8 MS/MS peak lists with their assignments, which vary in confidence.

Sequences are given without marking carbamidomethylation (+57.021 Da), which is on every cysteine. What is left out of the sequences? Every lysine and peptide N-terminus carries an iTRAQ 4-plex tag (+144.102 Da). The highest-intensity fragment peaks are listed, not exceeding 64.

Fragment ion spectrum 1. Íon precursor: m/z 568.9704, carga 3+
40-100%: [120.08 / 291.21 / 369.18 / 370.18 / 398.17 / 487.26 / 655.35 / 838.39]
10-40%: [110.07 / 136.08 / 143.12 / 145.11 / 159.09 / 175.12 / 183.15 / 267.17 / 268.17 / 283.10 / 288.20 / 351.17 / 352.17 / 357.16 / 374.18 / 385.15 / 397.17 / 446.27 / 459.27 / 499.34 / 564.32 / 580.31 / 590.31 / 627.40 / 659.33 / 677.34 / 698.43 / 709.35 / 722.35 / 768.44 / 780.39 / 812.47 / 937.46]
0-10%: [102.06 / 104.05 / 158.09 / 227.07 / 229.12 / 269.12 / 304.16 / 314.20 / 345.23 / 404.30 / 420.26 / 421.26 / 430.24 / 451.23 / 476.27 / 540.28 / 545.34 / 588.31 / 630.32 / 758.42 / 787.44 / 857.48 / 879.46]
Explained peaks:
- 175.12: y(1)+
- 304.16: y(2)+
- 580.31: y(4)+
- 709.35: y(5)+
- 838.39: y(6)+
- 937.46: y(7)+
- 374.18: b(2)+
- 487.26: b(3)+
- 655.35: b(5)+
- 768.44: b(6)+
- 158.09: y(1)-NH3+
- 459.27: a(3)+
- 102.06: imm. E
- 136.08: imm. Y
- 145.11: intact tag
Call: DNIPALVEEYLER (0.99)
Bond coverage: 9 of 12 | From protein: Activating signal cointegrator 1 complex subunit 2 (Ascc2, Q91WR3) | Position in protein: 46-58 | Stretches of unproven order: D1-N2, P4-A5, Y10-L11

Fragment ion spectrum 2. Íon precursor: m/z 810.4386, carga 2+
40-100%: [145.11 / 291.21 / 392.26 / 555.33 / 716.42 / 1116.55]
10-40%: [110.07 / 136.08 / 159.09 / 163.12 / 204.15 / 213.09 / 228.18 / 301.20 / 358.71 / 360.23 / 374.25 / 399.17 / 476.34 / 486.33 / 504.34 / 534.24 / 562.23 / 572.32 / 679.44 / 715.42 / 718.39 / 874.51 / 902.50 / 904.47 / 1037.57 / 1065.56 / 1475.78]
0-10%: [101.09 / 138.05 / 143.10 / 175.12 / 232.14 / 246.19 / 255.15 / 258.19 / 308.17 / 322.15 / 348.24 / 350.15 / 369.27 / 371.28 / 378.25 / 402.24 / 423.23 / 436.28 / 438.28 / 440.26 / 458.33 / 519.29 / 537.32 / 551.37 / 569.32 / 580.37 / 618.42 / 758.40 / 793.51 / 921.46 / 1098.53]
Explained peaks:
- 291.21: y(1)+
- 392.26: y(2)+
- 555.33: y(3)+
- 718.39: y(4)+
- 904.47: y(5)+
- 1116.55: y(7)+
- 232.14: b(1)+
- 504.34: b(2)+
- 716.42: b(4)+
- 358.71: b(4)++
- 902.50: b(5)+
- 1065.56: b(6)+
- 374.25: y(2)-H2O+
- 537.32: y(3)-H2O+
- 1098.53: y(7)-H2O+
- 486.33: b(2)-H2O+
- 204.15: a(1)+
- 476.34: a(2)+
- 874.51: a(5)+
- 1037.57: a(6)+
- 213.09: int(PD)
- 322.15: int(WY-CO)
- 350.15: int(WY)
- 399.17: int(PDW)
- 562.23: int(PDWY)
- 136.08: imm. Y
- 159.09: imm. W
- 145.11: intact tag
Call: SKPDWYYTK (0.99)
Bond coverage: 7 of 8 | From protein: Glutathione S-transferase omega-2 (Gsto2, Q8K2Q2) | Position in protein: 58-66 | Stretches of unproven order: P3-D4

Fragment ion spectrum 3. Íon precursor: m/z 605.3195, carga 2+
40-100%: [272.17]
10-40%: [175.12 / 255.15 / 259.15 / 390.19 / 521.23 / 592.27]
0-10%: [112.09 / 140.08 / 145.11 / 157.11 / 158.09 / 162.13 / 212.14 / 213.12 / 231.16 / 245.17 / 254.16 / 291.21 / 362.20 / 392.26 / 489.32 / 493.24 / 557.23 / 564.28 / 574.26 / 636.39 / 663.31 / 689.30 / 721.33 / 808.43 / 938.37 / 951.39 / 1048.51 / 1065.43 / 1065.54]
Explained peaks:
- 291.21: y(1)+
- 145.11: intact tag
Call: DTIEGCVK (0.60)

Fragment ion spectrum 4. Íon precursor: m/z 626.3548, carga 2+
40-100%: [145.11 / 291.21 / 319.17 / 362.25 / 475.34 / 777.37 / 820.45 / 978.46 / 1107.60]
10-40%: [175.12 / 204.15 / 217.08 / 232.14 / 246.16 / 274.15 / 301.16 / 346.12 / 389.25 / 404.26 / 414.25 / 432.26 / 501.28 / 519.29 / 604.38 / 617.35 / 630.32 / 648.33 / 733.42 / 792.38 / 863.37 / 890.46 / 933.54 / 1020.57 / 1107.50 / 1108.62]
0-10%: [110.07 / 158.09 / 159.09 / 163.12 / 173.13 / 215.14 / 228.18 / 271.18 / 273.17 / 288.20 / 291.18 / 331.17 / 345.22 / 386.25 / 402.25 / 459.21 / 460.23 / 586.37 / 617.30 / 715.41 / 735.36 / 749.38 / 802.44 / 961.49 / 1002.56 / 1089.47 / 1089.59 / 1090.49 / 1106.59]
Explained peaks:
- 291.21: y(1)+
- 362.25: y(2)+
- 475.34: y(3)+
- 604.38: y(4)+
- 733.42: y(5)+
- 820.45: y(6)+
- 933.54: y(7)+
- 1020.57: y(8)+
- 232.14: b(1)+
- 319.17: b(2)+
- 432.26: b(3)+
- 519.29: b(4)+
- 648.33: b(5)+
- 777.37: b(6)+
- 890.46: b(7)+
- 961.49: b(8)+
- 345.22: y(2)-NH3+
- 586.37: y(4)-H2O+
- 715.41: y(5)-H2O+
- 802.44: y(6)-H2O+
- 1002.56: y(8)-H2O+
- 301.16: b(2)-H2O+
- 414.25: b(3)-H2O+
- 501.28: b(4)-H2O+
- 630.32: b(5)-H2O+
- 204.15: a(1)+
- 291.18: a(2)+
- 404.26: a(3)+
- 749.38: a(6)+
- 617.35: precursor-H2O++
- 217.08: int(SE)
- 346.12: int(SEE)
- 459.21: int(ISEE)
- 145.11: intact tag
Call: SSISEELAK (0.99)
Bond coverage: 8 of 8 | From protein: Adenylate kinase 7 (Ak7, Q9D2H2) | Position in protein: 272-280 | Stretches of unproven order: none

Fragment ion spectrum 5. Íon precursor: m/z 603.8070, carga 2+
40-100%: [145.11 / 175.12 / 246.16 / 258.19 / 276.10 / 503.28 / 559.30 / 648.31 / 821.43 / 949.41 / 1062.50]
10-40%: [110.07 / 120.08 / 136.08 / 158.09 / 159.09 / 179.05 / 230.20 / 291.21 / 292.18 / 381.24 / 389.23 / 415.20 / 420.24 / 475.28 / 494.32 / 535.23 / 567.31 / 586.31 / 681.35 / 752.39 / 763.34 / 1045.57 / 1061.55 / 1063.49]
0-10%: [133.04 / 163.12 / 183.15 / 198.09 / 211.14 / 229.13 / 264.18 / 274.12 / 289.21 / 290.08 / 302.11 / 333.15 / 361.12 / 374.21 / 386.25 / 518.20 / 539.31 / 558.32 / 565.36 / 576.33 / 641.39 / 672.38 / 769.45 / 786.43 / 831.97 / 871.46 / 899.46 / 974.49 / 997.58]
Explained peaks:
- 175.12: y(1)+
- 246.16: y(2)+
- 535.23: y(4)+
- 648.31: y(5)+
- 763.34: y(6)+
- 949.41: y(7)+
- 258.19: b(1)+
- 559.30: b(3)+
- 672.38: b(4)+
- 158.09: y(1)-NH3+
- 229.13: y(2)-NH3+
- 518.20: y(4)-NH3+
- 230.20: a(1)+
- 361.12: int(CEA)
- 415.20: int(WDI)
- 133.04: imm. C(cam)
- 159.09: imm. W
- 145.11: intact tag
Call: LWDICEAR (0.99)
Bond coverage: 6 of 7 | From protein: Sperm flagellar protein 2 (Spef2, Q8C9J3) | Position in protein: 1018-1025 | Stretches of unproven order: C5-E6

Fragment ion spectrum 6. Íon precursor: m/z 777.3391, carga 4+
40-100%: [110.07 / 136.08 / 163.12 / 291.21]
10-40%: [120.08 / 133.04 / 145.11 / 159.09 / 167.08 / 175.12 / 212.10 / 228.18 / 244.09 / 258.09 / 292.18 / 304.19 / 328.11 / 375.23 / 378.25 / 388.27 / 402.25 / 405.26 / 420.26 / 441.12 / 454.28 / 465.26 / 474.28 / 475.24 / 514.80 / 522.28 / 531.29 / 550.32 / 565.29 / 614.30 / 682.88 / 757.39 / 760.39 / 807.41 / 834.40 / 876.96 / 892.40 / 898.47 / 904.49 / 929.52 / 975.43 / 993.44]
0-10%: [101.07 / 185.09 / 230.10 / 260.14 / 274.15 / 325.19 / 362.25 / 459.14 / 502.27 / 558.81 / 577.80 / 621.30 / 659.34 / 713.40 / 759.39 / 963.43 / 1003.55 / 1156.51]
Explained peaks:
- 291.21: y(1)+
- 454.28: y(2)+
- 614.30: y(3)+
- 834.40: y(5)+
- 963.43: y(6)+
- 292.18: b(1)+
- 405.26: b(2)+
- 565.29: b(3)+
- 892.40: b(6)+
- 993.44: b(7)+
- 1156.51: b(8)+
- 975.43: b(7)-H2O+
- 328.11: int(PDD)
- 101.07: imm. Q
- 120.08: imm. F
- 133.04: imm. C(cam)
- 136.08: imm. Y
- 145.11: intact tag
Call: FICPDDTYLQDGTPCSEEGYCYK (0.99)
Bond coverage: 11 of 22 | From protein: Adam6 protein (Adam6a, Q32NZ3) | Position in protein: 494-516 | Stretches of unproven order: P4-D6, L9-E17, G19-Y20

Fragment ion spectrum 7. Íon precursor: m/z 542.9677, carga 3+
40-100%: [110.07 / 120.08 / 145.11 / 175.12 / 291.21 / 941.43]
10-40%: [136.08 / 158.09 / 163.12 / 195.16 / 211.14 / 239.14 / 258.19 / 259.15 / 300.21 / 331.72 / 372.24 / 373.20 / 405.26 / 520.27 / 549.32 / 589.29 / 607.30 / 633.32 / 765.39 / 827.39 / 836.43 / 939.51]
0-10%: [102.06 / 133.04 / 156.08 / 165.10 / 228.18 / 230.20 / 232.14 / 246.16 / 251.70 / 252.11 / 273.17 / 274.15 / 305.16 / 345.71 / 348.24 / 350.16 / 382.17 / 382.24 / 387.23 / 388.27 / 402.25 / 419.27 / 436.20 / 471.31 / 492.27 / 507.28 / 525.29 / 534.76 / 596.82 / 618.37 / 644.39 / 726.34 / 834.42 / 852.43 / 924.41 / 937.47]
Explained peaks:
- 175.12: y(1)+
- 549.32: y(4)+
- 765.39: y(6)+
- 836.43: y(7)+
- 937.47: y(8)+
- 345.71: b(3)++
- 596.82: b(8)++
- 158.09: y(1)-NH3+
- 387.23: b(4)-H2O++
- 102.06: imm. E
- 120.08: imm. F
- 133.04: imm. C(cam)
- 145.11: intact tag
Call: KICTASENFLR (0.99)
Bond coverage: 6 of 10 | From protein: Neuronal membrane glycoprotein M6-a (Gpm6a, P35802) | Position in protein: 190-200 | Stretches of unproven order: K1-C3, S6-E7, F9-L10

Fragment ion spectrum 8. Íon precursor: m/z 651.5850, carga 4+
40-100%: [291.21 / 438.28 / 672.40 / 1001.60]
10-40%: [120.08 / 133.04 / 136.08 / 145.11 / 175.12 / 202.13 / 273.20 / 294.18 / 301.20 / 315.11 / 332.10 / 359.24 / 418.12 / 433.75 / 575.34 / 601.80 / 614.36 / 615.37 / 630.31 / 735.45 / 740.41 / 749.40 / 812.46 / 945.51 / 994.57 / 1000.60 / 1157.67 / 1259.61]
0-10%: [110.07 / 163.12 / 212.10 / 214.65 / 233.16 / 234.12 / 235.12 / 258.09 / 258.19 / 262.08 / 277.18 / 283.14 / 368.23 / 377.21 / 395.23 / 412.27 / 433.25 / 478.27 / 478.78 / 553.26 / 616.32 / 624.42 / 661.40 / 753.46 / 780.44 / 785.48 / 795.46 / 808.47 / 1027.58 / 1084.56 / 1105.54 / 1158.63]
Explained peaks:
- 291.21: y(1)+
- 438.28: y(2)+
- 575.34: y(3)+
- 672.40: y(4)+
- 785.48: y(5)+
- 945.51: y(6)+
- 1105.54: y(7)+
- 601.80: y(8)++
- 1259.61: y(9)+
- 630.31: y(9)++
- 258.19: b(1)+
- 359.24: b(2)+
- 753.46: b(6)+
- 1084.56: b(9)+
- 273.20: y(1)-H2O+
- 735.45: b(6)-H2O+
- 235.12: int(PH)
- 258.09: int(PC)
- 262.08: int(TC)
- 294.18: int(PPV)
- 315.11: int(GPC)
- 332.10: int(CGN)
- 395.23: int(TPPV)
- 418.12: int(PCC)
- 110.07: imm. H
- 120.08: imm. F
- 133.04: imm. C(cam)
- 145.11: intact tag
Call: ITPPVTCGNFIGPCCLPHFK (0.99)
Bond coverage: 13 of 19 | From protein: Acrosin (Acr, P23578) | Position in protein: 149-168 | Stretches of unproven order: P3-T6, C7-N9, F10-I11

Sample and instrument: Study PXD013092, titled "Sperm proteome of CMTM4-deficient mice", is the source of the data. The biological source of the sample is Mus musculus. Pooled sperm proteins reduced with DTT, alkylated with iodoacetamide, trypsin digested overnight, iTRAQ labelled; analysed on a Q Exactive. Experimental condition: material: sperm; itraq mix: Cmtm4 knockout and wild type. Digestion protease: trypsin. Recorded on Q Exactive.